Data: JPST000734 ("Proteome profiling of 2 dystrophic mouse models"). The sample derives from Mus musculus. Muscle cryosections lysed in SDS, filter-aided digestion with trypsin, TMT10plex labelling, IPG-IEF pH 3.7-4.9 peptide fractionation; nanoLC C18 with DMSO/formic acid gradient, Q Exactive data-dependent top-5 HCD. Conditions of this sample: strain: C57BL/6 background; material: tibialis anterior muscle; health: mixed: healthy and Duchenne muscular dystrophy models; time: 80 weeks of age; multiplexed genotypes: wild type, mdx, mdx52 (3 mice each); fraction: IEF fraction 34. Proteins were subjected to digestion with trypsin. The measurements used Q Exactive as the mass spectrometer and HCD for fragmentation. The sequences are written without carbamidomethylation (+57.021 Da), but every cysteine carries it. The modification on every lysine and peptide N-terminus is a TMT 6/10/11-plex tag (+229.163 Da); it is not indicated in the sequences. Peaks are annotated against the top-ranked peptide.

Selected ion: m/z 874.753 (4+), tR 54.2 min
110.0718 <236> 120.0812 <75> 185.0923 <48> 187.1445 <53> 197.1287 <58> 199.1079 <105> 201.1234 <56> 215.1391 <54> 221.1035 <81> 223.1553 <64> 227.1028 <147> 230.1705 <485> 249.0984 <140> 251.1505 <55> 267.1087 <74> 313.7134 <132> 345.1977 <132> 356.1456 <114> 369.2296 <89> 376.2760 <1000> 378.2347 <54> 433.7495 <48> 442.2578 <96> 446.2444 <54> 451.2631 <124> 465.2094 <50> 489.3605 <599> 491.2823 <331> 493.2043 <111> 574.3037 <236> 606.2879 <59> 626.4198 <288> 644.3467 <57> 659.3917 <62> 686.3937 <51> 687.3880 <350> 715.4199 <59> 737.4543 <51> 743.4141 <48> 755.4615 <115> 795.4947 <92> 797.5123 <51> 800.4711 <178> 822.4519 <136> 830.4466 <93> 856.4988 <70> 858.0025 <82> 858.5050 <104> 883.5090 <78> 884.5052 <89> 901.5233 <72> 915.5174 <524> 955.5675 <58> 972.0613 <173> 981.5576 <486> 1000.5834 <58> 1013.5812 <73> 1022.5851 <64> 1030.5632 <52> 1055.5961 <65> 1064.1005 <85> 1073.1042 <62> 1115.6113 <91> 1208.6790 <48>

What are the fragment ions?
y1 +K at 376.2760, y2 +I at 489.3605, y3 +H at 626.4198, y3²⁺ at 313.7134, y4 +E at 755.4615, y4²⁺ at 378.2347, y5 +E at 884.5052, y6 +P at 981.5576, y6²⁺ at 491.2823, y10³⁺ at 451.2631, b1 +D at 345.1977, b2 +T at 446.2444, b3 +Q at 574.3037, b4 +L at 687.3880, b5 +I at 800.4711, b6 +T at 901.5233, b7 +V at 1000.5834, b8 +D at 1115.6113, b11²⁺ +EKL at 858.0025, b12²⁺ +D at 915.5174, b13²⁺ +I at 972.0613, b14²⁺ +T at 1022.5851, b15²⁺ +T at 1073.1042, b18²⁺ +LTG at 1208.6790, y4-H2O at 737.4543, y4-H2O²⁺ at 369.2296, y5-H2O²⁺ at 433.7495, b6-H2O at 883.5090, b14-H2O²⁺ at 1013.5812, b15-H2O²⁺ at 1064.1005, a4 at 659.3917, int. IT-CO at 187.1445, int. VP at 197.1287, int. PE-CO at 199.1079, int. TV at 201.1234, int. IT at 215.1391, int. HI-CO at 223.1553, int. PE at 227.1028, int. EH-H2O at 249.0984, int. HI at 251.1505, int. EH at 267.1087, int. PEE at 356.1456, int. PEEH at 493.2043, int. PEEHI at 606.2879, int. DEKL at 715.4199, imm. H at 110.0718, cleaved tag at 230.1705, b11²⁺ 13C at 858.5050

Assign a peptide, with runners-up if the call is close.
DTQLITVDEKLDITTLTGVPEEHIK [confident, 99%]

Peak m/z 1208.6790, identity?
Ion: b18²⁺. m/z: 1208.6790. Corresponds to the first 18 residues (DTQLITVDEKLDITTLTG), charge 2+.

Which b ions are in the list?
b1, b2, b3, b4, b5, b6, b7, b8, b11, b12, b13, b14, b15 and b18.

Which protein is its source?
NADH dehydrogenase [ubiquinone] iron-sulfur protein 4, mitochondrial (Ndufs4, Q9CXZ1), residues 49 to 73.